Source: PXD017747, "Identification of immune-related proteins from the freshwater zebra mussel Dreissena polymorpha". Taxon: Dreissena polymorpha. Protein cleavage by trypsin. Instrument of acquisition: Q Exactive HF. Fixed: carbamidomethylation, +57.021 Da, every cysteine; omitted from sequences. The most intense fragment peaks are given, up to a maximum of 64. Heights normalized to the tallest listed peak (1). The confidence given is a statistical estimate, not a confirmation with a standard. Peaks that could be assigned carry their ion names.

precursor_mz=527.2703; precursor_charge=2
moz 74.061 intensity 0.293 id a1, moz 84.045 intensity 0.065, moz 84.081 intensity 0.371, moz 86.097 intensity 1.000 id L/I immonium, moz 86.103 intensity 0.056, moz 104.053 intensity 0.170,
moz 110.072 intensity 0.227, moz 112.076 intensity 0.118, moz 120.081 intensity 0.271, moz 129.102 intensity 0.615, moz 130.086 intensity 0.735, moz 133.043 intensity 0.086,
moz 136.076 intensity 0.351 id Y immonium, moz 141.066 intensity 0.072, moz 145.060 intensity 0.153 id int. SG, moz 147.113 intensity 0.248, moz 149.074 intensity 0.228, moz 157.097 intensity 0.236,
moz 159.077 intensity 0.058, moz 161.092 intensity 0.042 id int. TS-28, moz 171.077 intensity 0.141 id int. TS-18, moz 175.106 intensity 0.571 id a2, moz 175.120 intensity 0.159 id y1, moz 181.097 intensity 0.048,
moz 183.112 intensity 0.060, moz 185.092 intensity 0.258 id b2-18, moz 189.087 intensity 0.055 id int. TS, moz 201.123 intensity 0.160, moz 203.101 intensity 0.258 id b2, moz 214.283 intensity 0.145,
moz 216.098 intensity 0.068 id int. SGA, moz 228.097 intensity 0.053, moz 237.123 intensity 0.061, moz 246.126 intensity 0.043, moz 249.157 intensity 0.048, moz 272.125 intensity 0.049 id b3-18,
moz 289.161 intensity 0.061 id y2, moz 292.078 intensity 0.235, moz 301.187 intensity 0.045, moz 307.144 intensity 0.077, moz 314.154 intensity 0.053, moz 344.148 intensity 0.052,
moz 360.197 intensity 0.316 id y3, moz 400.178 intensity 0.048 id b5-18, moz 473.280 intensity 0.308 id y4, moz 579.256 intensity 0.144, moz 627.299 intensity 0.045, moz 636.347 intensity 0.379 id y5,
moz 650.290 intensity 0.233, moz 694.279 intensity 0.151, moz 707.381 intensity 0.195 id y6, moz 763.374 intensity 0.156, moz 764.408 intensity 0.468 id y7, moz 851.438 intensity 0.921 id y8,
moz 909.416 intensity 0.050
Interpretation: TTSGAYIANR
Reliability: very strong, 99%
Molecular formula: C44H72N14O16; Precursor error: +0.9 ppm; Share of listed intensity explained: 53%; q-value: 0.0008; From protein: Proteasome subunit beta (DPMN_124195, A0A9D4GT30); Protein positions: 54-63; Stretches of unproven order: none